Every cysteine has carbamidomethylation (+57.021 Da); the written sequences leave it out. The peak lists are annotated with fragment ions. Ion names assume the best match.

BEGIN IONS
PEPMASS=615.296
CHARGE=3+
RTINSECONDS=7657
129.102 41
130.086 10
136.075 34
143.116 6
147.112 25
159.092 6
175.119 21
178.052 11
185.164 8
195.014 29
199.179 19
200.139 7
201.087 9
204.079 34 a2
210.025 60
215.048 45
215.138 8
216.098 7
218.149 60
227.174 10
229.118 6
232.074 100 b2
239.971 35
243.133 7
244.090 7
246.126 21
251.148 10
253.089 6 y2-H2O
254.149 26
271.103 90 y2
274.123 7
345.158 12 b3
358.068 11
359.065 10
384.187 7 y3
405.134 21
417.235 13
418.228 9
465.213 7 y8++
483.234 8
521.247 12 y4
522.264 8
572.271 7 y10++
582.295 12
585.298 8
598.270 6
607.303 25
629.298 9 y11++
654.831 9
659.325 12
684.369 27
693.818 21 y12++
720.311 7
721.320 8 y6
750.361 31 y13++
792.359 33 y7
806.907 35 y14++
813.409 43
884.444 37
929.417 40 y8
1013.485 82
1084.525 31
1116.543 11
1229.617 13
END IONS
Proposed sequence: ACLLENTLHAAEHLHD
Reliability: 99%
Theoretical neutral mass: 1842.8683 Da
Bonds covered: 11 of 15
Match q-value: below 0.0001
Source protein: Bifunctional protein FolD (folD, Q9I2U6)
Position in protein: 269-284
Stretches of unproven order: A1-C2, T7-L8, A11-E12, H15-D16

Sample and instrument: Species of origin: Pseudomonas aeruginosa PAO1. Sample conditions: strain: PAO1; material: cell lysate; medium: iron-starvation medium. The protein sample was treated with trypsin for digestion. The spectra were recorded on Q Exactive.